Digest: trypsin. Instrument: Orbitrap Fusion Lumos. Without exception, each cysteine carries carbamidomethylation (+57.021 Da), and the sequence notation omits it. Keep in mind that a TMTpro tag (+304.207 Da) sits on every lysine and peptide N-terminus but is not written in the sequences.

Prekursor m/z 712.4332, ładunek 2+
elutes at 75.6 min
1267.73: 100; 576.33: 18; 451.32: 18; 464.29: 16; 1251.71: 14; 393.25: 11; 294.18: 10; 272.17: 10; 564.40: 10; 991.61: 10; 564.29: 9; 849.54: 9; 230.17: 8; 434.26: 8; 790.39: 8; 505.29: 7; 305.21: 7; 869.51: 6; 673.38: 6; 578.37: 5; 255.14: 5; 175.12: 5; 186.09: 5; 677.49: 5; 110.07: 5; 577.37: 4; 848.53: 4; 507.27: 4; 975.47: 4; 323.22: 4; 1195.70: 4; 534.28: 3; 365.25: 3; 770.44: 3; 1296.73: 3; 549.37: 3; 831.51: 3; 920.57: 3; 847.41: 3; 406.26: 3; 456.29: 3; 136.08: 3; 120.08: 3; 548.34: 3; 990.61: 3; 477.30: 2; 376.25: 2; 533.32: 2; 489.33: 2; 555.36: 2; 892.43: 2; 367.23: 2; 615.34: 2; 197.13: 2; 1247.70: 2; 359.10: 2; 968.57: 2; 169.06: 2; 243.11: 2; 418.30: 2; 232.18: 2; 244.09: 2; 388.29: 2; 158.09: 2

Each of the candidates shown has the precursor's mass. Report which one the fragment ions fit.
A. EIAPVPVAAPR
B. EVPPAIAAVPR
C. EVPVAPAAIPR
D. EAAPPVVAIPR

D, peptide EAAPPVVAIPR. Counting the matched b and y ions gives 4 for A, 5 for B, 7 for C and 13 for D.

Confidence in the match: high, 99%
Matched peaks: {"y1-NH3+": 158.09, "y1+": 175.12, "y2-NH3+": 255.14, "y2+": 272.17, "int PPV": 294.18, "whole tag": 305.21, "int PVVA": 367.23, "int PPVV": 393.25, "a1+": 406.26, "b1+": 434.26, "y4+": 456.29, "int PPVVA": 464.29, "a2+": 477.30, "b2+": 505.29, "a3+": 548.34, "y5+": 555.36, "b3+": 576.33, "int PPVVAI": 577.37, "b4+": 673.38, "b5+": 770.44, "y8-NH3+": 831.51, "y8+": 848.53, "b6+": 869.51, "b7+": 968.57, "y10+": 990.61}
Likely also present: SDGPEGQGQGQLLIK (3+, m/z 712.40): y1+ 451.32, b2+ 507.27, b3+ 564.29, y2+ 564.40, y3+ 677.49, b5+ 790.39, b6+ 847.41, b7+ 975.47